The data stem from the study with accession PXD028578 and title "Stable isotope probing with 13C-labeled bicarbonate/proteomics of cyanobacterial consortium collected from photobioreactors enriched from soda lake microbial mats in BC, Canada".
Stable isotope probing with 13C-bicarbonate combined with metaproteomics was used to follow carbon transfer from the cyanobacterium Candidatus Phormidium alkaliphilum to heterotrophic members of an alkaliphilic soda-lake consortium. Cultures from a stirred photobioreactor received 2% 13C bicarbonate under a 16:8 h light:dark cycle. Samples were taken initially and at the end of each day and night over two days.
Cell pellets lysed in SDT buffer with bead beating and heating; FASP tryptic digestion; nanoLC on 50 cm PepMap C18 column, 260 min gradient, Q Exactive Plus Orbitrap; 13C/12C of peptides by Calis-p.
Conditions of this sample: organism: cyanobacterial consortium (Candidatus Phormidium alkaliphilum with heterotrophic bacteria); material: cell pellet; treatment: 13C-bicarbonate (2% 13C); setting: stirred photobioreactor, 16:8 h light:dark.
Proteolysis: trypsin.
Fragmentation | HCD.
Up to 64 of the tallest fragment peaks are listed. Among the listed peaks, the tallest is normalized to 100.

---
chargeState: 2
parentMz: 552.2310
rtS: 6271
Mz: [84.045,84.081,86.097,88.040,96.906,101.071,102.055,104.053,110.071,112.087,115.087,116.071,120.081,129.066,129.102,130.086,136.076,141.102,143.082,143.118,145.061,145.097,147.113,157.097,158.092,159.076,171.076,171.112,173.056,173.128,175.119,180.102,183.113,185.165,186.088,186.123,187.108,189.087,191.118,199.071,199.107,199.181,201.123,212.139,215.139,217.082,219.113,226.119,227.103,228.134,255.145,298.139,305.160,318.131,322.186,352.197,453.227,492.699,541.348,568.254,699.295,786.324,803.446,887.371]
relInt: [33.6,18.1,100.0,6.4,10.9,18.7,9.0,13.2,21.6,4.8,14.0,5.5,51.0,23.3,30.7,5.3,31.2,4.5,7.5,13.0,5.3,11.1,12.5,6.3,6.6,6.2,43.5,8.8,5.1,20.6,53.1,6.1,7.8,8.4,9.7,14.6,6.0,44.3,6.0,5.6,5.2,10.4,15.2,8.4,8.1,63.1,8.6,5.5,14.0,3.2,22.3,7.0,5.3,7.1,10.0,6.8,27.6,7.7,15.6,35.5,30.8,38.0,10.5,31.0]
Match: TDTSMDMFR
Est. probability: 99%
Also possible: nothing close
Mods: none; Molecular formula: C44H70N12O17S2; Precursor error: +4.6 ppm; Intensity explained: 40%; Neutral mass: 1102.447 Da; Residues whose order the peaks leave open: T1-D2
Fragment ions: imm. D at 88.040 | imm. M at 104.053 | imm. R-NH3 at 112.087 | imm. F at 120.081 | y(1)-NH3 at 158.092 | y(1) at 175.119 | a(2) at 189.087 | b(2)-H2O at 199.071 | b(2) at 217.082 | y(2)-NH3 at 305.160 | b(3) at 318.131 | y(2) at 322.186 | y(3) at 453.227 | y(8)-H2O 2+ at 492.699 | y(4) at 568.254 | y(5) at 699.295 | y(6) at 786.324 | y(7) at 887.371